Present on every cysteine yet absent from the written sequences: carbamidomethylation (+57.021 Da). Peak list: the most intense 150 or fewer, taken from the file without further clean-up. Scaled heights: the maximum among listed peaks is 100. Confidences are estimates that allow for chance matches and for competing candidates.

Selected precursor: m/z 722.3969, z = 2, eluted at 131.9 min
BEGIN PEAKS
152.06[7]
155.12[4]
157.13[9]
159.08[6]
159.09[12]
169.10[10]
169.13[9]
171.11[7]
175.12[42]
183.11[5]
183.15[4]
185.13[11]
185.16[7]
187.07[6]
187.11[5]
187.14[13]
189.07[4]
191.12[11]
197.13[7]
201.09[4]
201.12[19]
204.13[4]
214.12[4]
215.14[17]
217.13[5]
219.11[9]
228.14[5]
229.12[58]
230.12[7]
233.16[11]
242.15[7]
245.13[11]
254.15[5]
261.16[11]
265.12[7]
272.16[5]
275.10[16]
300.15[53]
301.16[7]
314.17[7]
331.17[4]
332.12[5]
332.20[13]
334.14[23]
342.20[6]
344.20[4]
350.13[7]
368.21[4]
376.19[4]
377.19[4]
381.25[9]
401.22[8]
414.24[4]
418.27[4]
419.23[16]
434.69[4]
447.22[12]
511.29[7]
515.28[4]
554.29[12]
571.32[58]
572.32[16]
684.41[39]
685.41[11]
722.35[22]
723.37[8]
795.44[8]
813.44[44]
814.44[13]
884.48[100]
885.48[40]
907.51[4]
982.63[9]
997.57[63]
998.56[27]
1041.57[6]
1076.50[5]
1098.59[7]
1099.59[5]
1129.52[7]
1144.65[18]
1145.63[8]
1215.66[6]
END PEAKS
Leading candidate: LDAFLAELPALDR
Estimated confidence: almost certain, 99%
Molecular formula: C66H106N16O20; Calculated mass: 1442.7769 Da; Explained intensity: 70%; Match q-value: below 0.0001; Protein: DUF72 domain-containing protein (Rmet_2644, Q1LK05); Stretches of unproven order: L1-D2, P9-A10, L11-D12
Peak annotations: internal-LA-CO at 157.13, internal-DA-CO at 159.08, internal-PA at 169.10, y1 at 175.12, internal-LA at 185.13, internal-DA at 187.07, internal-AF-CO at 191.12, internal-AE at 201.09, a2 at 201.12, internal-AF at 219.11, b2 at 229.12, b2 iso1 at 230.12, internal-FL-CO at 233.16, internal-FL at 261.16, a3 at 272.16, b3 at 300.15, b3 iso1 at 301.16, internal-LAE at 314.17, internal-AFL at 332.20, internal-DAF at 334.14, a4 at 419.23, b4 at 447.22, y5-NH3 at 554.29, y5 at 571.32, y5 iso1 at 572.32, y6 at 684.41, y6 iso1 at 685.41, y7-H2O at 795.44, y7 at 813.44, y7 iso1 at 814.44, y8 at 884.48, y8 iso1 at 885.48, y9 at 997.57, y9 iso1 at 998.56, b10 at 1041.57, y11 at 1215.66

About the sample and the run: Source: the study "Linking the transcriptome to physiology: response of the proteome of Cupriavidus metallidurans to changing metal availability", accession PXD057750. Biological source: Cupriavidus metallidurans CH34. Sample conditions: medium: Tris-buffered mineral salt medium with sodium gluconate. The protease used was trypsin. Fragmentation was carried out by HCD, with Orbitrap Exploris 480 as the instrument.